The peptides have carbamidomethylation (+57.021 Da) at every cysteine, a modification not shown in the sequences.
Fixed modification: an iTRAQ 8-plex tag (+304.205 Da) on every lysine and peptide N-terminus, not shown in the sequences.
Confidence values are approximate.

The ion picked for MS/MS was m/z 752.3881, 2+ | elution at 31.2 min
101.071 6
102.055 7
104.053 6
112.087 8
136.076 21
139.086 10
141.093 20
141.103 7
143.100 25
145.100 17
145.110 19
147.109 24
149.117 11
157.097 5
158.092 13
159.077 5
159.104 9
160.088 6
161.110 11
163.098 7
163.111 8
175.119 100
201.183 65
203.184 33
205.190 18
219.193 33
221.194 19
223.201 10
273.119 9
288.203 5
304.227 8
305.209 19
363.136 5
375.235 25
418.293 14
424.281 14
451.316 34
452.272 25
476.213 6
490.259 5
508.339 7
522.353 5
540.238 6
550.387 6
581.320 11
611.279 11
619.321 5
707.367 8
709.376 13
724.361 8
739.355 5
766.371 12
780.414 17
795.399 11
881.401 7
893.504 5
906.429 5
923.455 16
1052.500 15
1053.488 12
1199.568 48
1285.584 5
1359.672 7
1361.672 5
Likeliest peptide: FEQAIASYDR
How sure: 0.50
Not ruled out: FEQALASYDR (0.50)
Mass alone cannot separate the I and L versions.
Measured neutral mass: 1502.762 Da
Peak assignments for the leading candidate:
| m/z | ion |
|---|---|
| 175.119 | y1 |
| 452.272 | b1 |
| 136.076 | imm(Y) |
| 780.414 | b4 |
| 923.455 | y8 |
| 1052.500 | y9 |
| 424.281 | a1 |
| 158.092 | y1-NH3 |
| 709.376 | b3 |
| 581.320 | b2 |
| 795.399 | y7 |
| 611.279 | y5 |
| 273.119 | y2-NH3 |
| 724.361 | y6 |
| 112.087 | imm(R-NH3) |
| 102.055 | imm(E) |
| 101.071 | imm(Q) |
| 540.238 | y4 |
| 906.429 | y8-NH3 |
| 893.504 | b5 |

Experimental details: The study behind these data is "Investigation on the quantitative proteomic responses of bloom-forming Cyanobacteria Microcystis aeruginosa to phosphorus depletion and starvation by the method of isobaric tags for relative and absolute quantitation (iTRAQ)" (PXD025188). The analysed material came from Microcystis aeruginosa. The sample: strain: FACHB-905; material: cells; medium: BG-11 with varied phosphorus; time: 7 days; mixed conditions: phosphorus 5.4 mg/L (2 replicates), 0.054 mg/L (3 replicates), 0 mg/L (3 replicates); fraction: SCX fraction 5. Proteolysis was carried out with trypsin. Spectra from Q Exactive HF, fragmentation method HCD.